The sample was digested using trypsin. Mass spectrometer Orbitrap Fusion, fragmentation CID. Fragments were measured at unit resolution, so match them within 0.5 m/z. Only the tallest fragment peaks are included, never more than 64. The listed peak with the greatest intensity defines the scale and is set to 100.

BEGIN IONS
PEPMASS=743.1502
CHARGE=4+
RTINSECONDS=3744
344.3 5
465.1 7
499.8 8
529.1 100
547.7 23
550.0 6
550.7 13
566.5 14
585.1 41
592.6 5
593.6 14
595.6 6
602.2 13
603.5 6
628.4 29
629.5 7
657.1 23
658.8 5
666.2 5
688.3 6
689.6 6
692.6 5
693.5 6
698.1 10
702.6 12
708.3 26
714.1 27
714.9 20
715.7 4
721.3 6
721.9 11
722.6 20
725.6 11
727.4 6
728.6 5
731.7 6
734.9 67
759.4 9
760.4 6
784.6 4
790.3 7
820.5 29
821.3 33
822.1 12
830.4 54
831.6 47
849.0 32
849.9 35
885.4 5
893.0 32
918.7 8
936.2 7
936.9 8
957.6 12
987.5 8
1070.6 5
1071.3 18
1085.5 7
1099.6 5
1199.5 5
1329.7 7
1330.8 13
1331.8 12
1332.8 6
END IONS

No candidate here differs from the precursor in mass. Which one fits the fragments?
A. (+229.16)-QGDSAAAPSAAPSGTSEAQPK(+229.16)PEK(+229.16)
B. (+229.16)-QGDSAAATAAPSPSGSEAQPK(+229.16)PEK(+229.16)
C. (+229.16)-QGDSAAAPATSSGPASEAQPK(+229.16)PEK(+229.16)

Option: C; peptide: (+229.16)-QGDSAAAPATSSGPASEAQPK(+229.16)PEK(+229.16). Ion matches (b and y): 11 for A, 11 for B and 18 for C.

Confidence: confident
Ions assigned: 602.2 is y3, 529.1 is y5²⁺, 820.5 is y11²⁺, 849.0 is y12²⁺, 566.5 is y12³⁺, 936.2 is y14²⁺, 1070.6 is y17²⁺, 688.3 is b5, 759.4 is b6, 830.4 is b7, 499.8 is b9²⁺, 1099.6 is b10, 1330.8 is b13, 957.6 is b19²⁺, 628.4 is b12-H2O²⁺ or y7²⁺, 714.1 is y17³⁺ or b14²⁺, 1331.8 is b13+i